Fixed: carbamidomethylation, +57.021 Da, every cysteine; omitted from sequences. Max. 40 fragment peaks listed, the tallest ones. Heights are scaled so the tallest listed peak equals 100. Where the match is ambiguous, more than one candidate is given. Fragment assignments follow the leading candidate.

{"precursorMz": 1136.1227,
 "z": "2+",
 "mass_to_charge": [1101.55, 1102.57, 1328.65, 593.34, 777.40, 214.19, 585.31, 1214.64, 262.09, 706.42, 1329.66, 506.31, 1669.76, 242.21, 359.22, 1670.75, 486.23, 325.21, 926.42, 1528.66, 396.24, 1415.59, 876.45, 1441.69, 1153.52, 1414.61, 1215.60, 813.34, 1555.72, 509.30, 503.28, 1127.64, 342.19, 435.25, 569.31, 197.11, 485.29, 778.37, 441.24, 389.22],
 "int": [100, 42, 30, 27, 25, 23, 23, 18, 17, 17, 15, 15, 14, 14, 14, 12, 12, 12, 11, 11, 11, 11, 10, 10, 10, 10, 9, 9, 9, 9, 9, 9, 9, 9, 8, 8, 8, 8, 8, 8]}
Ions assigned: y3 (359.22); y4 (506.31); y5 (593.34); y6 (706.42); y7 (777.40); y8 (876.45); y10 (1101.55); y11 (1214.64); y12 (1328.65); y13 (1441.69); y14 (1555.72); y15 (1669.76); b2 (242.21); b3 (389.22); b4 (503.28); y3-NH3 (342.19); b4-H2O (485.29); b4-NH3 (486.23); b5-NH3 (585.31); b7-NH3 (813.34); b8-NH3 (926.42); b10-NH3 (1153.52); a2 (214.19); y7 isotope (778.37); y10 isotope (1102.57); y11 isotope (1215.60); y12 isotope (1329.66); y15 isotope (1670.75)
Call: QIFNVNNLNLPQVALSFGFK(+8) (confidence 99%)
Mods: a heavy SILAC label on K20 | Formula: C100[13C]6H163N25[15N]2O28 | Matched intensity: 81% | Cleavages seen: 15 of 19 | From protein: ATP-dependent RNA helicase DDX18 (DDX18, Q9NVP1) | Protein positions: 597-616 | Protein's organism: Homo sapiens | Order not shown by the fragments: Q1-I2, P11-Q12, G18-K20

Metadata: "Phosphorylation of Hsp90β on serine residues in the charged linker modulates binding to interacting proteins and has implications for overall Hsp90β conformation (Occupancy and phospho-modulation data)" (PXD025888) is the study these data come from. Sample origin: Homo sapiens. Note that the instrument was Orbitrap Fusion. Fragments were measured at unit resolution, so match them within 0.5 m/z.